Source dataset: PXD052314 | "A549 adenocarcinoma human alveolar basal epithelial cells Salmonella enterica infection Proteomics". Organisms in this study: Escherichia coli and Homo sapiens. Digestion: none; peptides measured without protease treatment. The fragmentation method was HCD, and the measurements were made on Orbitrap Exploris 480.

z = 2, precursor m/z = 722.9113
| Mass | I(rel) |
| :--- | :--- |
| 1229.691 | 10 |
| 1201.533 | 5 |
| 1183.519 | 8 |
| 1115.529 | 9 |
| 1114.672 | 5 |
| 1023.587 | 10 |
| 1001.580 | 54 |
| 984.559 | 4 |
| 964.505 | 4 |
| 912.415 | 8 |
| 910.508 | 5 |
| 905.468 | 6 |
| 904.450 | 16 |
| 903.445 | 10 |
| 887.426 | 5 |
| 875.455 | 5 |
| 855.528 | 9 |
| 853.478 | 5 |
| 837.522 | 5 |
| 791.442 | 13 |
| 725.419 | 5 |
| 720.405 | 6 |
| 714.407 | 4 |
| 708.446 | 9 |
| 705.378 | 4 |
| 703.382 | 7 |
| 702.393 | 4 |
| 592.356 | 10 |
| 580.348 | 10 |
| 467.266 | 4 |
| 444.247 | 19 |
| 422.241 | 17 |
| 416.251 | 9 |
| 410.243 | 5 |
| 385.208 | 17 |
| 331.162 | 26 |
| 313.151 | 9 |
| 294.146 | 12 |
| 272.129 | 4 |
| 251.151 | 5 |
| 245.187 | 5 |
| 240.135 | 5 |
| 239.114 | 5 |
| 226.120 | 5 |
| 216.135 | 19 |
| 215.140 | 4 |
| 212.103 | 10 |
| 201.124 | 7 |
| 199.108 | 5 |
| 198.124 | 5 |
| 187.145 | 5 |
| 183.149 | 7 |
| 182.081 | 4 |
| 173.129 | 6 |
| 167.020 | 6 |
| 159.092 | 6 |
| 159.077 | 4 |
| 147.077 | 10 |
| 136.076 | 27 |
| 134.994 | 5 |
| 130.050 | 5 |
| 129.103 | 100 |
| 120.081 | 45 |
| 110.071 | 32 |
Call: SKDLPLAQGIKFQ, probability 99%
Molecular formula: C66H109N17O19; Monoisotopic mass: 1443.8086 Da; Mass error: -0.4 ppm; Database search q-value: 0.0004; Protein's organism: Homo sapiens
Fragment ions: 120.081 Imm-F, 130.050 y1-17, 147.077 y1, 198.124 b2-18, 199.108 b2-17, 216.135 b2, 294.146 y2, 313.151 b3-18, 331.162 b3, 410.243 int. PLAQ, 416.251 a4, 422.241 y3, 444.247 b4, 467.266 int. PLAQG, 580.348 int. PLAQGI, 703.382 y6-17, 714.407 parent-17(2+), 720.405 y6, 725.419 b7, 791.442 y7, 853.478 b8, 910.508 b9, 984.559 y9-17, 1001.580 y9, 1023.587 b10, 1114.672 y10, 1229.691 y11